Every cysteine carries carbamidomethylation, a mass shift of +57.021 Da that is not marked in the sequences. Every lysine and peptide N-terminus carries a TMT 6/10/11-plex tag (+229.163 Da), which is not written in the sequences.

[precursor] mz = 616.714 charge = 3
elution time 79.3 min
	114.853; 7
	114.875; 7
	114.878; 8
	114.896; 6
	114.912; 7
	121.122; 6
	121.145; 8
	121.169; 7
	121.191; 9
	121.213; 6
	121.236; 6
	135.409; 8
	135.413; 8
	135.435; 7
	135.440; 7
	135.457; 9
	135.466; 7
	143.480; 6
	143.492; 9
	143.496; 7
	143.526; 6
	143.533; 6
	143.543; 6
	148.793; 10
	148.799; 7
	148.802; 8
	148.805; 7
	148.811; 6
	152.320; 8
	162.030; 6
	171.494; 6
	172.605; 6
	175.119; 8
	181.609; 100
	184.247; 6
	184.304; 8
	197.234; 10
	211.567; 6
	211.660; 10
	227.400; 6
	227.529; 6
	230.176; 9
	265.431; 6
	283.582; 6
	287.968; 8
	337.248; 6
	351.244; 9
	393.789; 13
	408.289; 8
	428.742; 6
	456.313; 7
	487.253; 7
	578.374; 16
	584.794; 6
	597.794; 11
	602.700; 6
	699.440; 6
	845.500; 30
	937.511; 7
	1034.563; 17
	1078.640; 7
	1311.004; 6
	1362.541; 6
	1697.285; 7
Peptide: NKLPPFIEIYR
Chance of being right: 90%
Molecular formula: C83[13C]8H144N18[15N]2O20; Backbone bonds with an ion: 6 of 10; From protein: Acetylornithine deacetylase (argE, Q8X742); Residues: 3-13; Organism: Escherichia coli
Fragment ions:
	114.853; 7 <?>
	114.875; 7 <?>
	114.878; 8 <?>
	114.896; 6 <?>
	114.912; 7 <?>
	121.122; 6 <?>
	121.145; 8 <?>
	121.169; 7 <?>
	121.191; 9 <?>
	121.213; 6 <?>
	121.236; 6 <?>
	135.409; 8 <?>
	135.413; 8 <?>
	135.435; 7 <?>
	135.440; 7 <?>
	135.457; 9 <?>
	135.466; 7 <?>
	143.480; 6 <?>
	143.492; 9 <?>
	143.496; 7 <?>
	143.526; 6 <?>
	143.533; 6 <?>
	143.543; 6 <?>
	148.793; 10 <?>
	148.799; 7 <?>
	148.802; 8 <?>
	148.805; 7 <?>
	148.811; 6 <?>
	152.320; 8 <?>
	162.030; 6 <?>
	171.494; 6 <?>
	172.605; 6 <?>
	175.119; 8 <y1+>
	181.609; 100 <?>
	184.247; 6 <?>
	184.304; 8 <?>
	197.234; 10 <?>
	211.567; 6 <?>
	211.660; 10 <?>
	227.400; 6 <?>
	227.529; 6 <?>
	230.176; 9 <?>
	265.431; 6 <?>
	283.582; 6 <?>
	287.968; 8 <?>
	337.248; 6 <?>
	351.244; 9 <b2++>
	393.789; 13 <?>
	408.289; 8 <?>
	428.742; 6 <?>
	456.313; 7 <b4++>
	487.253; 7 <?>
	578.374; 16 <b6++>
	584.794; 6 <?>
	597.794; 11 <?>
	602.700; 6 <?>
	699.440; 6 <b8++>
	845.500; 30 <?>
	937.511; 7 <y7+>
	1034.563; 17 <y8+>
	1078.640; 7 <?>
	1311.004; 6 <?>
	1362.541; 6 <?>
	1697.285; 7 <?>

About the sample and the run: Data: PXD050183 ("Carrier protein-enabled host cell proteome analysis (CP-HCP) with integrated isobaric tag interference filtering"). Sample from Escherichia coli. Experimental condition: strain: DH5-alpha; material: cell lysate digest; medium: LB broth. The protease here was trypsin. Note that the data were acquired on Orbitrap Fusion with HCD fragmentation.